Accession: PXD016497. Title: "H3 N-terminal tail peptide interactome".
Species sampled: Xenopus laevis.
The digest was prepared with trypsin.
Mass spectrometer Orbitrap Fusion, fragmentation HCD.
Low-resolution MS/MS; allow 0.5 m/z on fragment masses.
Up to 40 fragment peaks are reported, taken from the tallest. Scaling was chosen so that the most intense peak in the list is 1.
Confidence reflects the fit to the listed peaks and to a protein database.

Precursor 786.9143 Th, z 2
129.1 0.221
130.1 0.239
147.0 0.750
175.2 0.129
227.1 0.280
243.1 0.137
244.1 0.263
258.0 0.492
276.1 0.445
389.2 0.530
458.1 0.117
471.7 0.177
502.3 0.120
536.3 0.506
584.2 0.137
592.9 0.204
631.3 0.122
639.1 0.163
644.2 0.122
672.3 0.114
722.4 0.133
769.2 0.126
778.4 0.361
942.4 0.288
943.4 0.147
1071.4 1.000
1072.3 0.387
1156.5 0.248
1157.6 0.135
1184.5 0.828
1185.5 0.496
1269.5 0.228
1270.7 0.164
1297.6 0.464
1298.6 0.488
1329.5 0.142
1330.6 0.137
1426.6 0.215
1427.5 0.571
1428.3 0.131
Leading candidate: SRPINSGTEEILEK
Chance of being right: 90%
Modified residues: none | Calculated monoisotopic mass: 1571.8155 Da | Precursor error: -0.9 ppm | Intensity explained: 71% | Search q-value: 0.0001 | Neutral mass: 1571.814 Da
Annotated peaks: y1-NH3 at 130.1, y1 at 147.0, b2-NH3 at 227.1, b2 at 244.1, y2-H2O at 258.0, y2 at 276.1, y3 at 389.2, b9^2 at 471.7, y4 at 502.3, b10^2 at 536.3, b11^2 at 592.9, y5 at 631.3, b9 at 942.4, b9 isotope at 943.4, b10 at 1071.4, b10 isotope at 1072.3, a11 at 1156.5, b11 at 1184.5, b11 isotope at 1185.5, b12 at 1297.6, y12 at 1329.5, y12 isotope at 1330.6, b13 at 1426.6